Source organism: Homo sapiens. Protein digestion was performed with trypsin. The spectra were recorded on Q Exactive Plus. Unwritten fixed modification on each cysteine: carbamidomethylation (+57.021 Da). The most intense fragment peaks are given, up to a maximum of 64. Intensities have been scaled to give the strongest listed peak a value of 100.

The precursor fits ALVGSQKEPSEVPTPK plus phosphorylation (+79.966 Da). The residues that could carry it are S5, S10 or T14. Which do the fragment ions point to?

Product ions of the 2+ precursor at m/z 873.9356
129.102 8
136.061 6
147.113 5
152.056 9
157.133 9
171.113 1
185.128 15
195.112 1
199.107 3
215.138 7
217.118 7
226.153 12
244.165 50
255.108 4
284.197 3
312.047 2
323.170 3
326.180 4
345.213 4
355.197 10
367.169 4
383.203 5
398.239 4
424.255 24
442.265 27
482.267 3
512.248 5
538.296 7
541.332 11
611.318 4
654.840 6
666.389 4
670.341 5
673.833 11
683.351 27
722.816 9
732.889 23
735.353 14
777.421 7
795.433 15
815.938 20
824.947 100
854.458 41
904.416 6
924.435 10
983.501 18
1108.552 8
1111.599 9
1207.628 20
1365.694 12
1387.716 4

So it is S5: ALVGS(+79.97)QKEPSEVPTPK. Ion evidence (y8+ at 854.458, y9+ at 983.501 and y10+ at 1111.599) fits S5, not S10. Take y4+ at 442.265, y8+ at 854.458 and y9+ at 983.501: this evidence fits S5 and not T14.

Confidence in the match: near certain
Assigned peaks:
129.102  y1-H2O+
147.113  y1+
157.133  a2+
171.113  PT-CO internal
185.128  b2+
199.107  PT internal
226.153  y2-H2O+
244.165  y2+
284.197  b3+
345.213  y3+
355.197  KEP internal
424.255  y4-H2O+
442.265  y4+
538.296  b6-H3PO4+
541.332  y5+
654.840  y12-H3PO4++
666.389  b7-H3PO4+
683.351  y13-H3PO4++
732.889  y14-H3PO4++
795.433  b8-H3PO4+
824.947  prec-H3PO4++
854.458  y8+
983.501  y9+
1108.552  b11-H3PO4+
1111.599  y10+
1207.628  b12-H3PO4+
1365.694  y13-H3PO4+